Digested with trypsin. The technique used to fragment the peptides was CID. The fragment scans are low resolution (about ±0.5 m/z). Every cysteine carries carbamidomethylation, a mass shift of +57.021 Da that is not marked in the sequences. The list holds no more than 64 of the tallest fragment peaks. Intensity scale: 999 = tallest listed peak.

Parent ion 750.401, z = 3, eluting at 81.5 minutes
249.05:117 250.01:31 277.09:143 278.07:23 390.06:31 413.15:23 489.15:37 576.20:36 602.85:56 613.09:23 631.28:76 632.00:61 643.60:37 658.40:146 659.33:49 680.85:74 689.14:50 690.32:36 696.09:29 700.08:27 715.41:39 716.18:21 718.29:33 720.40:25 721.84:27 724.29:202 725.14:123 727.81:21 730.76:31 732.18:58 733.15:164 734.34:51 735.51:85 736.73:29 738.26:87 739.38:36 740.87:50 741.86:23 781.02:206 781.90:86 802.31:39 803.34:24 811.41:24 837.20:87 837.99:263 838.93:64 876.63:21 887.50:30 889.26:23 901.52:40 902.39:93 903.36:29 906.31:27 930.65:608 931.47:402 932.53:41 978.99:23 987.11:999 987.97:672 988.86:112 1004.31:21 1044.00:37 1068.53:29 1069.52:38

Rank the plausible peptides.
* YLIGEILSVGSEVEEVEAGKK - 99%

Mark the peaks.
m/z 602.85: y_11^2
m/z 724.29: y_14^2
m/z 781.02: y_15^2
m/z 902.39: y_17^2
m/z 930.65: y_18^2
m/z 987.11: y_19^2
m/z 658.40: y_19^3
m/z 277.09: b_2

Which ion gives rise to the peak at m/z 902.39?
m/z 902.39 represents y_17^2, namely the last 17 residues (EILSVGSEVEEVEAGKK), charge 2+.

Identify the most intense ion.
The signal at m/z 987.11 corresponds to y_19^2, namely the last 19 residues (IGEILSVGSEVEEVEAGKK), charge 2+.

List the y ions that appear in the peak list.
y11, y14, y15, y17, y18 and y19.

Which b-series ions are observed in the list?
b2.